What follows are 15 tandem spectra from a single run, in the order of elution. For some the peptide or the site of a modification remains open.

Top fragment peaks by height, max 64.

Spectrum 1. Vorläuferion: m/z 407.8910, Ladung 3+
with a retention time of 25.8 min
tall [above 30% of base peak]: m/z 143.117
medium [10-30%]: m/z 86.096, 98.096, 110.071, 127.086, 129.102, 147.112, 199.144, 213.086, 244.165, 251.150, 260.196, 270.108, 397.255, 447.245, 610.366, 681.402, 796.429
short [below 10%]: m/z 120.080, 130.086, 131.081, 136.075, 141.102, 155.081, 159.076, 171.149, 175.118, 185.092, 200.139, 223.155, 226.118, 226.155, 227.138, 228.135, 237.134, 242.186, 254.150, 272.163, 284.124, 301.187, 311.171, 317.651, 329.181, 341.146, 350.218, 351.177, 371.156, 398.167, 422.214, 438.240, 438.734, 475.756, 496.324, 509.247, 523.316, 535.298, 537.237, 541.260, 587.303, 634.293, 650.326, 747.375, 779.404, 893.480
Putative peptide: (cam)-ITGPDANVHLK - 0.70; alternatively none of these - 0.30
Annotation: 147.112 (y1), 260.196 (y2), 397.255 (y3), 496.324 (y4), 610.366 (y5), 681.402 (y6), 796.429 (y7), 893.480 (y8), 447.245 (y8(2+)), 475.756 (y9(2+)), 272.163 (b2), 329.181 (b3), 541.260 (b5), 129.102 (y1-H2O), 130.086 (y1-NH3), 242.186 (y2-H2O), 779.404 (y7-NH3), 438.240 (y8-H2O(2+)), 438.734 (y8-NH3(2+)), 254.150 (b2-H2O), 311.171 (b3-H2O), 143.117 (a1), 244.165 (a2), 301.187 (a3), 127.086 (internal-GP-CO), 131.081 (internal-TG-CO), 155.081 (internal-GP), 159.076 (internal-TG), 185.092 (internal-PD-CO), 213.086 (internal-PD), 223.155 (internal-HL-CO), 237.134 (internal-VH), 251.150 (internal-HL), 270.108 (internal-GPD), 284.124 (internal-PDA), 341.146 (internal-GPDA), 350.218 (internal-VHL), 351.177 (internal-NVH), 371.156 (internal-TGPD), 398.167 (internal-PDAN), 422.214 (internal-ANVH), 634.293 (internal-PDANVH), 86.096 (imm L/I), 110.071 (imm H)

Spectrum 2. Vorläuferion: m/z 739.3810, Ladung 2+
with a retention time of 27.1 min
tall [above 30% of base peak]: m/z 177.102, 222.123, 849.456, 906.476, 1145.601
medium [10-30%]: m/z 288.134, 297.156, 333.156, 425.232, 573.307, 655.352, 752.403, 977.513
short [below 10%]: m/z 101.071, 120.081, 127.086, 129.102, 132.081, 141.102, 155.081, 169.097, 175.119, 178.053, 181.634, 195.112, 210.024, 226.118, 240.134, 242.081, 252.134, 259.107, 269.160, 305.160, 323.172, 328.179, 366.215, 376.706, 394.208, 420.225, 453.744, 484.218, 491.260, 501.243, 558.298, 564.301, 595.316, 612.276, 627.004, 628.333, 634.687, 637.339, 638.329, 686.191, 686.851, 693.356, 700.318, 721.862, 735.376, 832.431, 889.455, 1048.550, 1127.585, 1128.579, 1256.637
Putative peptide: (cam)-FQPAAGPPPPGAASR - 0.60; alternatively none of these - 0.40
Annotation: 175.119 (y1), 558.298 (y6), 655.352 (y7), 328.179 (y7(2+)), 752.403 (y8), 376.706 (y8(2+)), 849.456 (y9), 425.232 (y9(2+)), 906.476 (y10), 453.744 (y10(2+)), 977.513 (y11), 1048.550 (y12), 1145.601 (y13), 573.307 (y13(2+)), 637.339 (y14(2+)), 333.156 (b2), 501.243 (b4), 638.329 (y7-NH3), 735.376 (y8-NH3), 832.431 (y9-NH3), 889.455 (y10-NH3), 1128.579 (y13-NH3), 564.301 (y13-H2O(2+)), 1256.637 (y14-NH3), 628.333 (y14-H2O(2+)), 484.218 (b4-NH3), 612.276 (b6-NH3), 177.102 (a1), 305.160 (a2), 127.086 (internal-GP-CO), 141.102 (internal-PA-CO), 155.081 (internal-GP), 169.097 (internal-PA), 195.112 (internal-PP), 226.118 (internal-QP), 240.134 (internal-PAA), 252.134 (internal-GPP), 297.156 (internal-QPA), 323.172 (internal-AGPP), 394.208 (internal-PAAGP), 420.225 (internal-PPPGA), 491.260 (internal-PAAGPP), 101.071 (imm Q), 120.081 (imm F)

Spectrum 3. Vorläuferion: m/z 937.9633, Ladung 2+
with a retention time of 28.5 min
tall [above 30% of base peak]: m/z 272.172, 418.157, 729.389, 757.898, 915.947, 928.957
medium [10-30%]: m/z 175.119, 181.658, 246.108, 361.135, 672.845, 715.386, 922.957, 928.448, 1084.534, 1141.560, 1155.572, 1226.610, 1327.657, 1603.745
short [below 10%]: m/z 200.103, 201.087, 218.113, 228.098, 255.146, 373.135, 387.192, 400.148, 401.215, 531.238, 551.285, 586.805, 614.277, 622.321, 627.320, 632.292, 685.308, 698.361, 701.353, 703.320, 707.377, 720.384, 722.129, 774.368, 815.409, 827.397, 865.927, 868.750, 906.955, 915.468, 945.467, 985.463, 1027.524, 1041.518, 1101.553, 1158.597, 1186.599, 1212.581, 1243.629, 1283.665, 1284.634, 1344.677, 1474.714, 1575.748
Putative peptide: (cam)-STGDITAAGVTEASREPR - 0.60; alternatively STGD(cam)ITAAGVTEASREPR - 0.10; alternatively none of these - 0.30
Positional isomers that this scan does not fully resolve.
Annotation (first sequence): 175.119 (y1), 272.172 (y2), 401.215 (y3), 715.386 (y6), 945.467 (y8), 1101.553 (y10), 551.285 (y10(2+)), 586.805 (y11(2+)), 1243.629 (y12), 622.321 (y12(2+)), 1344.677 (y13), 672.845 (y13(2+)), 729.389 (y14(2+)), 815.409 (y16(2+)), 865.927 (y17(2+)), 246.108 (b2), 418.157 (b4), 531.238 (b5), 632.292 (b6), 703.320 (b7), 774.368 (b8), 1474.714 (b15), 1603.745 (b16), 255.146 (y2-NH3), 627.320 (y5-NH3), 698.361 (y6-NH3), 827.397 (y7-NH3), 928.448 (y8-NH3), 1027.524 (y9-NH3), 1084.534 (y10-NH3), 1155.572 (y11-NH3), 1226.610 (y12-NH3), 1327.657 (y13-NH3), 720.384 (y14-H2O(2+)), 228.098 (b2-H2O), 400.148 (b4-H2O), 614.277 (b6-H2O), 685.308 (b7-H2O), 218.113 (a2), 1575.748 (a16), 928.957 (parent-H2O(2+)), 200.103 (internal-AAG), 201.087 (internal-EA)

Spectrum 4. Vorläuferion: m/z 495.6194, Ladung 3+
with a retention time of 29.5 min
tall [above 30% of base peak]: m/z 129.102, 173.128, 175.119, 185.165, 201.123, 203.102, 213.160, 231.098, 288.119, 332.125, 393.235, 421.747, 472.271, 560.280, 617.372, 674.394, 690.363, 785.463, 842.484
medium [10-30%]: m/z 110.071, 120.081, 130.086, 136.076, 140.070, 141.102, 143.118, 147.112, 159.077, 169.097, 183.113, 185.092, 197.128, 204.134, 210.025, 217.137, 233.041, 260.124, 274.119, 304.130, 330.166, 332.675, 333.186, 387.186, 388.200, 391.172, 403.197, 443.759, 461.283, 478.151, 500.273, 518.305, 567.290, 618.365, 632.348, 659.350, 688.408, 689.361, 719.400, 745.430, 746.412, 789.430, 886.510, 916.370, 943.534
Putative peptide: (cam)-TEVLVTPAGVASKR - 0.45; alternatively TEVLVTPAGVASK(cam)R - 0.25; alternatively none of these - 0.30
Positional isomers that this scan does not fully resolve.
Annotation (first sequence): 175.119 (y1), 461.283 (y4), 617.372 (y6), 688.408 (y7), 785.463 (y8), 393.235 (y8(2+)), 886.510 (y9), 443.759 (y9(2+)), 159.077 (b1), 288.119 (b2), 387.186 (b3), 500.273 (b4), 260.124 (a2)

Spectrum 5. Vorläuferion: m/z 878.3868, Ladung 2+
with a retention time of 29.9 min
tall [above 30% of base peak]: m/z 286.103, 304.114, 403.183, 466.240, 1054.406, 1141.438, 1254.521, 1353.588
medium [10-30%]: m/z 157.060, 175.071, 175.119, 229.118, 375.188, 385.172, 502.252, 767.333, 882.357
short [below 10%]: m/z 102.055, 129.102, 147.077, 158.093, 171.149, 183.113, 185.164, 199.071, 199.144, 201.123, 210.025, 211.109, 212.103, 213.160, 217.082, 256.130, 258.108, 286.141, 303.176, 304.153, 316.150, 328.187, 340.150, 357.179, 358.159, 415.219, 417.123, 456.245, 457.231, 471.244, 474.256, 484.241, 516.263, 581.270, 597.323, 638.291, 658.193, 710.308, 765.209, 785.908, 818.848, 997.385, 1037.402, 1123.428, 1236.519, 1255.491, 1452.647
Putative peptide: SSEVVLSGDD(cam)EDYQR - 0.25; alternatively SSEVVLSGDDED(cam)YQR - 0.25; alternatively SSEVVLSGDDE(cam)DYQR - 0.25; alternatively none of these - 0.25
Positional isomers that this scan does not fully resolve.
Annotation (first sequence): 175.119 (y1), 303.176 (y2), 466.240 (y3), 581.270 (y4), 710.308 (y5), 882.357 (y6), 997.385 (y7), 1054.406 (y8), 1141.438 (y9), 1254.521 (y10), 1353.588 (y11), 1452.647 (y12), 175.071 (b2), 304.114 (b3), 403.183 (b4), 502.252 (b5), 158.093 (y1-NH3), 1123.428 (y9-H2O), 1236.519 (y10-H2O), 157.060 (b2-H2O), 286.103 (b3-H2O), 385.172 (b4-H2O), 484.241 (b5-H2O), 597.323 (b6-H2O), 147.077 (a2), 375.188 (a4), 474.256 (a5), 171.149 (internal-VV-CO), 183.113 (internal-LS-H2O), 185.164 (internal-VL-CO), 199.071 (internal-SE-H2O), 199.144 (internal-VV), 201.123 (internal-LS), 211.109 (internal-EV-H2O), 213.160 (internal-VL), 217.082 (internal-SE), 229.118 (internal-EV), 316.150 (internal-SEV), 328.187 (internal-EVV), 415.219 (internal-SEVV), 417.123 (internal-DD(cam)E), 102.055 (imm E)

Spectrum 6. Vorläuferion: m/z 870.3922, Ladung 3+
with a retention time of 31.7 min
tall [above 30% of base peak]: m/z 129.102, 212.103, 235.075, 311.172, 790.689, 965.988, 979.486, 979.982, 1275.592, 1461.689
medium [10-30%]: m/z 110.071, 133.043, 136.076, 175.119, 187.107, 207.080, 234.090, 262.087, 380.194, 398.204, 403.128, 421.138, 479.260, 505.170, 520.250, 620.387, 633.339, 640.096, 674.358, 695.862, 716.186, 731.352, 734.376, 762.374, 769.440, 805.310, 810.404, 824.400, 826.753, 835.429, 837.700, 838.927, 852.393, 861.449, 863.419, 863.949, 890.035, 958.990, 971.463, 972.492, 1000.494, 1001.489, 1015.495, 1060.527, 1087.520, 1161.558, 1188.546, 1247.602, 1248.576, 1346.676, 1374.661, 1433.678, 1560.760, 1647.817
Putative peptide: M(ox)SGEC(cam)APNVSVSVSTS(fo)HTTISGGGSR - 0.55; alternatively M(ox)SGEC(cam)APNVSVSVSTSHTT(fo)ISGGGSR - 0.20; alternatively M(ox)SGEC(cam)APNVSVSVSTSHT(fo)TISGGGSR - 0.15; alternatively none of these - 0.10
Positional isomers that this scan does not fully resolve.
Protein: Keratin, type II cytoskeletal 1 (KRT1, P04264)
Annotation (first sequence): 175.119 (y1), 520.250 (y6), 633.339 (y7), 734.376 (y8), 835.429 (y9), 972.492 (y10), 1087.520 (y11), 1188.546 (y12), 1275.592 (y13), 1374.661 (y14), 1461.689 (y15), 731.352 (y15(2+)), 1560.760 (y16), 1647.817 (y17), 824.400 (y17(2+)), 979.486 (y20(2+)), 235.075 (b2), 421.138 (b4), 403.128 (b4-H2O), 207.080 (a2), 311.172 (internal-PNV), 398.204 (internal-PNVS), 110.071 (imm H), 133.043 (imm C(cam)), 979.982 (y20(2+) isotope)

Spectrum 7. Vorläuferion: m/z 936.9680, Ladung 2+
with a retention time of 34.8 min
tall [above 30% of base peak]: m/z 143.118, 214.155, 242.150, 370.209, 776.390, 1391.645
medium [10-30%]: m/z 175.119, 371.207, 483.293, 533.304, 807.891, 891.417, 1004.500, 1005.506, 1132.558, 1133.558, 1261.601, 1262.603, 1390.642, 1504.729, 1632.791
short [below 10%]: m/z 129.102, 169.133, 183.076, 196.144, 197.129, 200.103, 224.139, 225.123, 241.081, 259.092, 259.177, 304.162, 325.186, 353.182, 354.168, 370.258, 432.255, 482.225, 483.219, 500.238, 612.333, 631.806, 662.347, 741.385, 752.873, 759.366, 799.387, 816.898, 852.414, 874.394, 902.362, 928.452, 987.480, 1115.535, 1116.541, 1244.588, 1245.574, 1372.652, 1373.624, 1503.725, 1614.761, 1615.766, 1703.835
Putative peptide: (cam)-IAQLEEQLDNETKER - 0.70; alternatively none of these - 0.30
Annotation: 175.119 (y1), 304.162 (y2), 432.255 (y3), 533.304 (y4), 662.347 (y5), 776.390 (y6), 891.417 (y7), 1004.500 (y8), 1132.558 (y9), 1261.601 (y10), 1390.642 (y11), 1503.725 (y12), 242.150 (b2), 370.209 (b3), 483.293 (b4), 612.333 (b5), 741.385 (b6), 759.366 (y6-NH3), 874.394 (y7-NH3), 987.480 (y8-NH3), 1115.535 (y9-NH3), 1373.624 (y11-NH3), 1614.761 (y13-NH3), 807.891 (y13-NH3(2+)), 224.139 (b2-H2O), 353.182 (b3-NH3), 852.414 (b7-NH3), 143.118 (a1), 214.155 (a2), 928.452 (parent-NH3(2+)), 200.103 (internal-AQ), 241.081 (internal-EE-H2O), 259.092 (internal-EE), 500.238 (internal-QLEE), 1116.541 (y9-NH3 isotope), 1133.558 (y9 isotope), 1615.766 (y13-NH3 isotope)

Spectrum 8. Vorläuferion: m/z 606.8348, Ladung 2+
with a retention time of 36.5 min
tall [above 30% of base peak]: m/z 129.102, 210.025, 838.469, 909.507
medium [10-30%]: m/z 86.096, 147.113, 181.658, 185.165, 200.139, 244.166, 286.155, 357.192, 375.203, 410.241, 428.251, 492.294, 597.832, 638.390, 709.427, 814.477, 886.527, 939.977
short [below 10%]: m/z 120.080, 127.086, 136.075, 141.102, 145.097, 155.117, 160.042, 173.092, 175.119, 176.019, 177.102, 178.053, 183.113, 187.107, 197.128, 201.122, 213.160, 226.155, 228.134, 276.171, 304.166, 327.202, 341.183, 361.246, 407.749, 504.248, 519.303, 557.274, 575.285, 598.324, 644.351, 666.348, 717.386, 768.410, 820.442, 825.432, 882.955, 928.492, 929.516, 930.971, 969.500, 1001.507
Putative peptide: (fo)-FKAEAPLPSPK - 0.85; alternatively none of these - 0.15
PTMs: formylation on the N-terminus | Precursor mass error: +0.0 ppm | Protein: AHNAK nucleoprotein (Ahnak, E9Q616) | Stretches of unproven order: P6-L7, P8-S9
Annotation: 147.113 (y1), 244.166 (y2), 428.251 (y4), 638.390 (y6), 709.427 (y7), 838.469 (y8), 909.507 (y9), 519.303 (y10(2+)), 304.166 (b2), 375.203 (b3), 504.248 (b4), 575.285 (b5), 969.500 (b9), 129.102 (y1-H2O), 226.155 (y2-H2O), 410.241 (y4-H2O), 286.155 (b2-H2O), 357.192 (b3-H2O), 557.274 (b5-H2O), 276.171 (a2), 597.832 (parent-H2O(2+)), 598.324 (parent-NH3(2+)), 200.139 (internal-KA), 86.096 (imm L/I), 120.080 (imm F)

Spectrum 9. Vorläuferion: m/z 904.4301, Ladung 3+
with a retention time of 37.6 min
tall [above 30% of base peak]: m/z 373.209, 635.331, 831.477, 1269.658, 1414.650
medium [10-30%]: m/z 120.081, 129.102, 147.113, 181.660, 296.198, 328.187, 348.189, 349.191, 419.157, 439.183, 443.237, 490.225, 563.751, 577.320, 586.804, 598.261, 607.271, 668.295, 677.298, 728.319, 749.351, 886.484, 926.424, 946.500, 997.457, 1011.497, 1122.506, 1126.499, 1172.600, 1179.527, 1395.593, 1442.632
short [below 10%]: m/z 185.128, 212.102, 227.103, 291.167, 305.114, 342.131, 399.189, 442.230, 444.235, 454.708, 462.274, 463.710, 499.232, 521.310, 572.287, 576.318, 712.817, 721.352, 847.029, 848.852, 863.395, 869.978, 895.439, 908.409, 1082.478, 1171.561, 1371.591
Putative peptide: AGDGRPC(pam)PTAESASAPPEDPNVNFLK - 0.35; alternatively none of these - 0.65
Annotation: 147.113 (y1), 521.310 (y4), 831.477 (y7), 946.500 (y8), 1172.600 (y10), 586.804 (y10(2+)), 1269.658 (y11), 635.331 (y11(2+)), 728.319 (b7), 926.424 (b9), 463.710 (b9(2+)), 997.457 (b10), 499.232 (b10(2+)), 1126.499 (b11), 563.751 (b11(2+)), 607.271 (b12(2+)), 1371.591 (b14), 1442.632 (b15), 129.102 (y1-H2O), 908.409 (b9-H2O), 454.708 (b9-H2O(2+)), 490.225 (b10-H2O(2+)), 598.261 (b12-H2O(2+)), 677.298 (b14-H2O(2+)), 712.817 (b15-H2O(2+)), 1414.650 (a15), 212.102 (internal-PN), 227.103 (internal-PE), 342.131 (internal-PED), 399.189 (internal-PTAE), 439.183 (internal-PPED), 572.287 (internal-PNVNF), 120.081 (imm F)

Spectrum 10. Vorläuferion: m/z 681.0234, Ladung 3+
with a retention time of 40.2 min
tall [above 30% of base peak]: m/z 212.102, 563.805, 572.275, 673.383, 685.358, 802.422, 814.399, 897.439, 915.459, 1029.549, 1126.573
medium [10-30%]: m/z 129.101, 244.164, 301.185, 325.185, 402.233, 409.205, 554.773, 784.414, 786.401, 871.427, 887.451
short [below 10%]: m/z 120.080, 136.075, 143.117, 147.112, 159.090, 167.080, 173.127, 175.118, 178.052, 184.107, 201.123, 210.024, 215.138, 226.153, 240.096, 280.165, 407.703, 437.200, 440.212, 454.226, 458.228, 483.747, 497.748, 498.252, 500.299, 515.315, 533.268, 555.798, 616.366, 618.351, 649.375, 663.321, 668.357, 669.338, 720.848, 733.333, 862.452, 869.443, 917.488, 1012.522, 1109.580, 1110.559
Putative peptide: (cam)-GSRVDIETPNLEGTLTGPK - 0.40; alternatively GSRVD(cam)IETPNLEGTLTGPK - 0.25; alternatively none of these - 0.35
Positional isomers that this scan does not fully resolve.
Annotation (first sequence): 147.112 (y1), 244.164 (y2), 301.185 (y3), 402.233 (y4), 515.315 (y5), 616.366 (y6), 673.383 (y7), 802.422 (y8), 1029.549 (y10), 563.805 (y11(2+)), 572.275 (b5), 685.358 (b6), 814.399 (b7), 407.703 (b7(2+)), 458.228 (b8(2+)), 129.101 (y1-H2O), 226.153 (y2-H2O), 784.414 (y8-H2O), 1012.522 (y10-NH3), 1109.580 (y11-NH3), 897.439 (b8-H2O), 497.748 (b9-H2O(2+)), 554.773 (b10-H2O(2+)), 786.401 (a7), 184.107 (internal-PN-CO), 212.102 (internal-PN), 215.138 (internal-TL), 325.185 (internal-PNL), 454.226 (internal-PNLE), 498.252 (b9-H2O(2+) isotope)

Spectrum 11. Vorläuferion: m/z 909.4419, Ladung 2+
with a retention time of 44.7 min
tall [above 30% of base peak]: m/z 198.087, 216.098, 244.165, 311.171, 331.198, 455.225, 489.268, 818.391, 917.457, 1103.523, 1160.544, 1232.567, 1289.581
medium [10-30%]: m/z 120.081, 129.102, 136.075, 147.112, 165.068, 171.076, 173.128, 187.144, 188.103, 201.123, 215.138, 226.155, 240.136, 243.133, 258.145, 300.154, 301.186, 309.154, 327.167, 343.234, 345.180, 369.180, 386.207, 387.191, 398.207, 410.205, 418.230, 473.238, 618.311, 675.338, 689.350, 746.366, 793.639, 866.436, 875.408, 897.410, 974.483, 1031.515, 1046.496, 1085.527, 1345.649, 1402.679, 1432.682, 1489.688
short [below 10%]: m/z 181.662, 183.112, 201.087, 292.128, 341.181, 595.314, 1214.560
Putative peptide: (cam)-ASLGSLEGEVEAEASSPK - 0.65; alternatively none of these - 0.35
Annotation: 147.112 (y1), 244.165 (y2), 331.198 (y3), 418.230 (y4), 489.268 (y5), 618.311 (y6), 689.350 (y7), 818.391 (y8), 917.457 (y9), 1046.496 (y10), 1103.523 (y11), 1232.567 (y12), 1345.649 (y13), 1432.682 (y14), 1489.688 (y15), 216.098 (b2), 386.207 (b4), 473.238 (b5), 129.102 (y1-H2O), 226.155 (y2-H2O), 1214.560 (y12-H2O), 198.087 (b2-H2O), 311.171 (b3-H2O), 455.225 (b5-H2O), 188.103 (a2), 301.186 (a3), 173.128 (internal-SL-CO), 183.112 (internal-SL-H2O), 201.087 (internal-EA), 201.123 (internal-SL), 215.138 (internal-LE-CO), 240.136 (internal-SLG-H2O), 243.133 (internal-LE), 258.145 (internal-SLG), 300.154 (internal-LEG), 345.180 (internal-SLGS)

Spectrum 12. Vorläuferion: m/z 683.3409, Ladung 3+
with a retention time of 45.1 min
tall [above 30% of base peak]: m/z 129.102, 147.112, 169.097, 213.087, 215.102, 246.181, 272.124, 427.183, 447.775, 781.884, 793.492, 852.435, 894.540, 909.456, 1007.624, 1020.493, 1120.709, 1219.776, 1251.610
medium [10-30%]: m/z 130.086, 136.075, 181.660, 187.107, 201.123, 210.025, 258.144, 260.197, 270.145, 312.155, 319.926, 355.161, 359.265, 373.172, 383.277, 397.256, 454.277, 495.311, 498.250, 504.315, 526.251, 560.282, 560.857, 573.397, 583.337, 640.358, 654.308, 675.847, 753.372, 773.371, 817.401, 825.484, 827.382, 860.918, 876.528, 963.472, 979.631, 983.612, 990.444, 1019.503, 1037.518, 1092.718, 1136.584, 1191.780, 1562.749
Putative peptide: VDISAPDVDVQGPDWH(cam)LK - 0.55; alternatively VDISAPDVDVQGPD(cam)WHLK - 0.20; alternatively none of these - 0.25
Positional isomers that this scan does not fully resolve.
Annotation (first sequence): 147.112 (y1), 260.197 (y2), 454.277 (y3), 640.358 (y4), 852.435 (y6), 909.456 (y7), 1037.518 (y8), 1136.584 (y9), 1251.610 (y10), 675.847 (y11(2+)), 1562.749 (y13), 781.884 (y13(2+)), 817.401 (y14(2+)), 860.918 (y15(2+)), 215.102 (b2), 129.102 (y1-H2O), 130.086 (y1-NH3), 1019.503 (y8-H2O), 1020.493 (y8-NH3), 560.282 (y9-NH3(2+)), 773.371 (y13-NH3(2+)), 187.107 (a2), 312.155 (internal-PDV), 427.183 (internal-PDVD), 526.251 (internal-PDVDV), 654.308 (internal-PDVDVQ)

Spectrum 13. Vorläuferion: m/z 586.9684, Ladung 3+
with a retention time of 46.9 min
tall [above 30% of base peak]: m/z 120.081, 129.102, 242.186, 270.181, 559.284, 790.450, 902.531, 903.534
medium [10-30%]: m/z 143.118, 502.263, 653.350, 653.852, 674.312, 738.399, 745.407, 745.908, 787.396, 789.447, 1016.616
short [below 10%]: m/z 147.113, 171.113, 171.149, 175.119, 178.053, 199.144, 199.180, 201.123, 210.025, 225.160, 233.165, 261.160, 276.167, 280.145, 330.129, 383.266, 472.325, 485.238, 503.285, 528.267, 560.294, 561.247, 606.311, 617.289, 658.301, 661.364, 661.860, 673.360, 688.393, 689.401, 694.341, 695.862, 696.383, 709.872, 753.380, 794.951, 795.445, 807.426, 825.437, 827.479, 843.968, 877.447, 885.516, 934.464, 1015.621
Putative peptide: VVEEAPSIFLDPE(cam)TR - 0.65; alternatively VVEEAPSIFLD(cam)PETR - 0.10; alternatively none of these - 0.25
Positional isomers that this scan does not fully resolve.
Annotation (first sequence): 175.119 (y1), 276.167 (y2), 559.284 (y4), 280.145 (y4(2+)), 674.312 (y5), 787.396 (y6), 934.464 (y7), 199.144 (b2), 528.267 (b5), 825.437 (b8), 694.341 (b7-H2O), 807.426 (b8-H2O), 171.149 (a2), 120.081 (imm F)

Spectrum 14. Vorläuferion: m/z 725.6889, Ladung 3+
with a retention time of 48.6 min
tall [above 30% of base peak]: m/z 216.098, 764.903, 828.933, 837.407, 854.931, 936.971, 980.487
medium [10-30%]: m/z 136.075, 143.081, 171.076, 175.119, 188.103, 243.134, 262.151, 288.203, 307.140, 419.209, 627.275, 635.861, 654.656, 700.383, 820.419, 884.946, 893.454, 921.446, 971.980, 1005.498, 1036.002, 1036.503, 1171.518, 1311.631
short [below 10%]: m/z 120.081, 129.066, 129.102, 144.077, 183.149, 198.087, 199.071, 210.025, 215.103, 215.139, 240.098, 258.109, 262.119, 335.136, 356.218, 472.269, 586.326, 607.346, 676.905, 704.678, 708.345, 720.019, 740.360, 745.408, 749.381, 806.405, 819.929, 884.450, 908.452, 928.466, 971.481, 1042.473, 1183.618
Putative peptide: NTSSEQEEVVEALRE(cam)EIR - 0.35; alternatively NTSSEQEEVVEALREE(cam)IR - 0.35; alternatively none of these - 0.30
Positional isomers that this scan does not fully resolve.
Annotation (first sequence): 175.119 (y1), 288.203 (y2), 472.269 (y7(2+)), 586.326 (y9(2+)), 635.861 (y10(2+)), 700.383 (y11(2+)), 764.903 (y12(2+)), 828.933 (y13(2+)), 893.454 (y14(2+)), 936.971 (y15(2+)), 980.487 (y16(2+)), 216.098 (b2), 819.929 (y13-H2O(2+)), 820.419 (y13-NH3(2+)), 884.450 (y14-H2O(2+)), 884.946 (y14-NH3(2+)), 971.481 (y16-H2O(2+)), 971.980 (y16-NH3(2+)), 198.087 (b2-H2O), 199.071 (b2-NH3), 188.103 (a2), 720.019 (parent-NH3(3+)), 215.139 (internal-EI-CO), 240.098 (internal-EQ-H2O), 243.134 (internal-EI), 258.109 (internal-EQ)

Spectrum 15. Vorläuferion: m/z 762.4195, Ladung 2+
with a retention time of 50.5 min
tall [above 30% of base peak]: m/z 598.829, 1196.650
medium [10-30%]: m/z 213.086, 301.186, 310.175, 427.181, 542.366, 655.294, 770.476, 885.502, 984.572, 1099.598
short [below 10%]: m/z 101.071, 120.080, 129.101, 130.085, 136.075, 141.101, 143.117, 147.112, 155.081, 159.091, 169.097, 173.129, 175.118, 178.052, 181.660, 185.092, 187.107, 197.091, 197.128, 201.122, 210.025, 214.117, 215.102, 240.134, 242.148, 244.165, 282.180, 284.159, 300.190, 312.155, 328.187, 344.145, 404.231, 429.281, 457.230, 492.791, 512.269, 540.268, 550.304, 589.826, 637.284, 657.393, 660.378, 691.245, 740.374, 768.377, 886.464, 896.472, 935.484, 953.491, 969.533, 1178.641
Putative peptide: (fo)-VSLPDVDLDLKGPK - 0.75; alternatively VS(fo)LPDVDLDLKGPK - 0.10
Positional isomers that this scan does not fully resolve.
Protein: AHNAK nucleoprotein (Ahnak, E9Q616)
Annotation (first sequence): 147.112 (y1), 244.165 (y2), 301.186 (y3), 429.281 (y4), 542.366 (y5), 657.393 (y6), 770.476 (y7), 885.502 (y8), 984.572 (y9), 492.791 (y9(2+)), 1099.598 (y10), 550.304 (y10(2+)), 1196.650 (y11), 598.829 (y11(2+)), 215.102 (b2), 328.187 (b3), 540.268 (b5), 129.101 (y1-H2O), 130.085 (y1-NH3), 284.159 (y3-NH3), 1178.641 (y11-H2O), 589.826 (y11-H2O(2+)), 197.091 (b2-H2O), 310.175 (b3-H2O), 187.107 (a2), 300.190 (a3), 512.269 (a5), 155.081 (internal-GP), 173.129 (internal-SL-CO), 185.092 (internal-PD-CO), 201.122 (internal-SL), 213.086 (internal-PD), 312.155 (internal-PDV), 344.145 (internal-DLD), 427.181 (internal-PDVD), 457.230 (internal-DLDL), 655.294 (internal-PDVDLD)

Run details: The sample comes from Mus musculus. Sample details: material: keratinocytes; genotype: Cre-inducible TurboID-MAP3K1 transgenic. The protein sample was treated with trypsin for digestion. Mass spectrometer: Orbitrap Eclipse. Fragmentation method: HCD.